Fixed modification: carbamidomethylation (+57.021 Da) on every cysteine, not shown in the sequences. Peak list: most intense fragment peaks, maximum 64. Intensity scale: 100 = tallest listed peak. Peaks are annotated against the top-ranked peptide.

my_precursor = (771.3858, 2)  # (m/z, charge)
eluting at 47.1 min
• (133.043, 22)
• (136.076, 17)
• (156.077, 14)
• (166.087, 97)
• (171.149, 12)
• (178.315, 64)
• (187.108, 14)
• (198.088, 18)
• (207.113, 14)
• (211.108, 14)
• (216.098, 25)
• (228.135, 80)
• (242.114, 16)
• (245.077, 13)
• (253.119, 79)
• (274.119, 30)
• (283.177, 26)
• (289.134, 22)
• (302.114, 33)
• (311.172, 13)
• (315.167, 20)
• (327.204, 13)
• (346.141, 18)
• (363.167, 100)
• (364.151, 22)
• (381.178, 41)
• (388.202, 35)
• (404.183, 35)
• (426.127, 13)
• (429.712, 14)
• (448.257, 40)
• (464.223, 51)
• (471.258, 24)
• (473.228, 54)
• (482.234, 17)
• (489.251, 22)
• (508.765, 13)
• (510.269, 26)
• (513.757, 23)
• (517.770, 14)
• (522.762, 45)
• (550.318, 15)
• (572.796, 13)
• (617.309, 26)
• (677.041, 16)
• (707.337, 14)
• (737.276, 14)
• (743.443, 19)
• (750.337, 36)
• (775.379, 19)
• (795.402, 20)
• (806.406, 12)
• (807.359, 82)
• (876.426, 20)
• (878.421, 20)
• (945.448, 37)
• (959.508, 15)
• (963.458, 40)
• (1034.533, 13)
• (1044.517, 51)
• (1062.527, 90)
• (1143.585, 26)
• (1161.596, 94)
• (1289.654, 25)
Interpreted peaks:
- 133.043: a1
- 166.087: y1
- 187.108: SV internal
- 198.088: QS-H2O internal
- 216.098: QS internal
- 228.135: VQ internal
- 253.119: y2
- 289.134: b2
- 315.167: VQS internal
- 327.204: VVQ internal
- 363.167: y3-H2O
- 364.151: y3-NH3
- 381.178: y3
- 388.202: b3
- 429.712: b8-H2O^2+
- 473.228: b9-H2O^2+
- 482.234: b9^2+
- 489.251: b4
- 522.762: b10-H2O^2+
- 617.309: b5
- 775.379: b7
- 876.426: b8
- 945.448: b9-H2O
- 963.458: b9
- 1034.533: a10
- 1044.517: b10-H2O
- 1062.527: b10
- 1143.585: b11-H2O
- 1161.596: b11
- 1289.654: b12
Assignment: CKVTQGTTSVVQSF
ID confidence: almost certain
Modified residues: only the fixed ones | Formula: C65H108N18O23S | Precursor mass error: +1.0 ppm | Share of listed intensity explained: 60% | Bond coverage: 11 of 13 | Termini: one end was not made by the enzyme

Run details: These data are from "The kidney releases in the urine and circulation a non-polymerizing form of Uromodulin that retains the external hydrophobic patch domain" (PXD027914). Organism of origin: Homo sapiens. Sample details: method: Orbitrap Fusion Lumos, chymotrypsin digest, EThcD. Enzymatic digestion was performed using chymotrypsin. Fragmentation = HCD.